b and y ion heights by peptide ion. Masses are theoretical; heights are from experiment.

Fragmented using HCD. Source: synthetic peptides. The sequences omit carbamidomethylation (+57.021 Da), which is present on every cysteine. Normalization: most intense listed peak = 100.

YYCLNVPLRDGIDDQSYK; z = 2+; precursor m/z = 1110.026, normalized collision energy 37
• 147.113 54 = y1
• 310.176 58 = y2
• 327.134 58 = b2
• 397.208 49 = y3
• 487.165 100 = b3
• 525.267 8 = y4
• 640.294 10 = y5
• 813.360 17 = b6
• 925.426 8 = y8
• 1294.625 21 = b10
• 1406.691 83 = y12
• 1579.757 23 = b13
• 1619.802 8 = y14
• 1694.784 28 = b14

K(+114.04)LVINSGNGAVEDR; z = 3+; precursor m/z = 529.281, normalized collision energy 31
• 175.119 20 = y1
• 259.632 6 = y4^2+
• 290.146 23 = y2
• 356.229 28 = b2
• 385.232 5 = b6^2+
• 419.188 61 = y3
• 455.298 34 = b3
• 470.764 5 = b8^2+
• 499.275 20 = b9^2+
• 518.257 100 = y4
• 568.382 28 = b4
• 589.294 27 = y5
• 646.315 62 = y6
• 682.425 14 = b5
• 760.358 27 = y7
• 769.457 4 = b6
• 817.380 11 = y8
• 826.478 12 = b7
• 904.412 6 = y9
• 997.543 3 = b9
• 1018.455 3 = y10
• 1068.580 3 = b10

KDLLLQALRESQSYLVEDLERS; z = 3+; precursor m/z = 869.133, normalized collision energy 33
• 244.129 48 = b2
• 262.151 19 = y2
• 357.213 21 = b3
• 391.194 7 = y3
• 470.297 18 = b4
• 504.278 62 = y4
• 583.381 9 = b5
• 619.305 27 = y5
• 698.401 5 = b12^2+
• 741.917 11 = b13^2+
• 748.347 38 = y6
• 782.477 6 = b7
• 823.449 12 = b14^2+
• 847.416 40 = y7
• 855.918 7 = y14^2+
• 879.991 12 = b15^2+
• 912.460 15 = y15^2+
• 929.525 6 = b16^2+
• 947.979 47 = y16^2+
• 960.500 35 = y8
• 1012.008 66 = y17^2+
• 1068.550 72 = y18^2+
• 1123.563 8 = y9
• 1125.092 69 = y19^2+
• 1181.634 100 = y20^2+
• 1210.595 11 = y10
• 1239.148 82 = y21^2+

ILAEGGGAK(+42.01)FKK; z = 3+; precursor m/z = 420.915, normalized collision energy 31
• 147.113 17 = y1
• 227.175 23 = b2
• 275.208 11 = y2
• 298.213 1 = b3
• 332.213 2 = y5^2+
• 360.724 8 = y6^2+
• 389.235 17 = y7^2+
• 417.745 55 = y8^2+
• 422.276 19 = y3
• 482.267 26 = y9^2+
• 517.785 40 = y10^2+
• 574.327 12 = y11^2+
• 592.382 17 = y4
• 663.419 7 = y5
• 720.440 14 = y6
• 777.462 19 = y7
• 834.483 100 = y8
• 963.526 24 = y9
• 1034.563 11 = y10

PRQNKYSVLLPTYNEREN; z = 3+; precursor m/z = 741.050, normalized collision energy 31
• 133.061 6 = y1
• 254.161 5 = b2
• 312.682 1 = b5^2+
• 382.220 2 = b3
• 394.214 5 = b6^2+
• 418.204 4 = y3
• 437.730 6 = b7^2+
• 487.264 15 = b8^2+
• 496.263 5 = b4
• 511.731 37 = y8^2+
• 543.806 31 = b9^2+
• 547.247 3 = y4
• 568.273 4 = y9^2+
• 600.348 18 = b10^2+
• 624.358 7 = b5
• 661.290 7 = y5
• 787.421 5 = b6
• 824.353 11 = y6
• 874.453 3 = b7
• 925.401 11 = y7
• 973.521 4 = b8
• 1022.454 100 = y8
• 1086.605 8 = b9
• 1135.538 11 = y9
• 1199.690 13 = b10
• 1248.622 5 = y10

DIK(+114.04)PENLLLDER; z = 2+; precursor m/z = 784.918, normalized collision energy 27
• 175.119 1 = y1
• 229.118 1 = b2
• 304.162 8 = y2
• 419.188 3 = y3
• 471.256 40 = b3
• 532.273 3 = y4
• 549.793 2 = y9^2+
• 645.357 3 = y5
• 670.862 35 = y10^2+
• 727.404 1 = y11^2+
• 758.441 2 = y6
• 872.484 3 = y7
• 1001.526 2 = y8
• 1037.563 2 = b8
• 1098.579 100 = y9
• 1340.717 2 = y10

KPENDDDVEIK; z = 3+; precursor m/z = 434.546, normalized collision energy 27
• 147.113 53 = y1
• 226.155 43 = b2
• 235.124 3 = b4^2+
• 244.658 9 = y4^2+
• 260.197 66 = y2
• 292.637 17 = b5^2+
• 302.171 2 = y5^2+
• 350.151 8 = b6^2+
• 355.198 27 = b3
• 359.685 2 = y6^2+
• 389.239 71 = y3
• 407.664 7 = b7^2+
• 469.241 31 = b4
• 488.308 77 = y4
• 584.267 84 = b5
• 603.335 100 = y5
• 699.294 39 = b6
• 718.362 22 = y6
• 814.321 70 = b7
• 833.389 3 = y7
• 913.390 4 = b8
• 1042.432 5 = b9

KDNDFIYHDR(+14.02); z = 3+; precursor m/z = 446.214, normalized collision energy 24
• 189.135 16 = y1
• 221.114 19 = y3^2+
• 244.129 2 = b2
• 302.646 38 = y4^2+
• 304.162 17 = y2
• 359.188 12 = y5^2+
• 432.722 17 = y6^2+
• 441.220 74 = y3
• 473.199 19 = b4
• 490.235 6 = y7^2+
• 547.257 19 = y8^2+
• 604.284 100 = y4
• 604.770 60 = y9^2+
• 620.267 35 = b5
• 717.368 15 = y5
• 733.352 28 = b6
• 864.436 2 = y6
• 896.415 3 = b7

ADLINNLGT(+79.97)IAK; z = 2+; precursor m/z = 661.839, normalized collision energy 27
• 147.113 16 = y1
• 187.071 8 = b2
• 218.150 15 = y2
• 300.155 69 = b3
• 331.234 6 = y3
• 413.239 17 = b4
• 512.265 8 = y9^2+
• 568.807 13 = y10^2+
• 569.269 19 = y5
• 626.321 5 = y11^2+
• 641.325 5 = b6
• 682.354 18 = y6
• 754.409 4 = b7
• 796.396 25 = y7
• 910.439 100 = y8
• 1023.523 36 = y9
• 1136.608 7 = y10

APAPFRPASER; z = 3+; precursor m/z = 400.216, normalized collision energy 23
• 169.097 19 = b2
• 175.119 2 = y1
• 240.134 7 = b3
• 431.730 2 = y7^2+
• 480.257 100 = y8^2+
• 515.775 77 = y9^2+
• 559.283 2 = y5
• 564.301 33 = y10^2+

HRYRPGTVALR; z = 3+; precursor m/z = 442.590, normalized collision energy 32
• 175.119 85 = y1
• 288.203 7 = y2
• 294.167 10 = b2
• 307.169 42 = b4^2+
• 357.219 14 = y7^2+
• 359.240 35 = y3
• 434.730 7 = b7^2+
• 435.269 4 = y8^2+
• 458.309 33 = y4
• 484.265 26 = b8^2+
• 516.801 74 = y9^2+
• 519.783 100 = b9^2+
• 559.356 17 = y5
• 576.325 48 = b10^2+
• 616.378 25 = y6
• 713.430 62 = y7

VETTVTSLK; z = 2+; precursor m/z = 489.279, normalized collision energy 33
• 147.113 14 = y1
• 229.118 59 = b2
• 260.197 12 = y2
• 330.166 3 = b3
• 347.229 26 = y3
• 431.214 1 = b4
• 448.277 49 = y4
• 547.345 24 = y5
• 648.393 27 = y6
• 749.440 100 = y7
• 878.483 31 = y8

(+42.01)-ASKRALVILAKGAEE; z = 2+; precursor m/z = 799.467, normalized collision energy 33
• 148.060 4 = y1
• 201.087 5 = b2
• 277.103 5 = y2
• 348.140 3 = y3
• 384.740 9 = b7^2+
• 405.162 5 = y4
• 441.282 37 = b8^2+
• 485.283 10 = b4
• 497.824 14 = b9^2+
• 533.257 58 = y5
• 533.343 8 = b10^2+
• 556.320 6 = b5
• 597.390 20 = b11^2+
• 604.294 32 = y6
• 625.901 73 = b12^2+
• 661.419 63 = b13^2+
• 669.404 17 = b6
• 717.378 15 = y7
• 725.941 36 = b14^2+
• 768.473 44 = b7
• 830.462 5 = y8
• 881.557 68 = b8
• 929.530 2 = y9
• 994.641 78 = b9
• 1065.678 100 = b10
• 1193.773 22 = b11

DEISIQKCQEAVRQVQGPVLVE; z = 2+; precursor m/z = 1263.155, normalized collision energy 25
• 245.077 2 = b2
• 358.161 3 = b3
• 360.213 2 = y3
• 445.193 6 = b4
• 556.334 7 = y5
• 558.277 2 = b5
• 613.356 18 = y6
• 686.336 3 = b6
• 741.414 12 = y7
• 840.483 3 = y8
• 920.491 7 = y16^2+
• 956.981 11 = b16^2+
• 974.461 4 = b8
• 984.520 12 = y17^2+
• 985.492 8 = b17^2+
• 1041.062 2 = y18^2+
• 1083.552 39 = b19^2+
• 1084.578 12 = y19^2+
• 1102.520 2 = b9
• 1124.642 13 = y10
• 1140.094 55 = b20^2+
• 1141.120 14 = y20^2+
• 1189.628 100 = b21^2+
• 1205.642 20 = y21^2+
• 1223.711 3 = y11
• 1231.562 5 = b10
• 1294.748 5 = y12
• 1401.668 4 = b12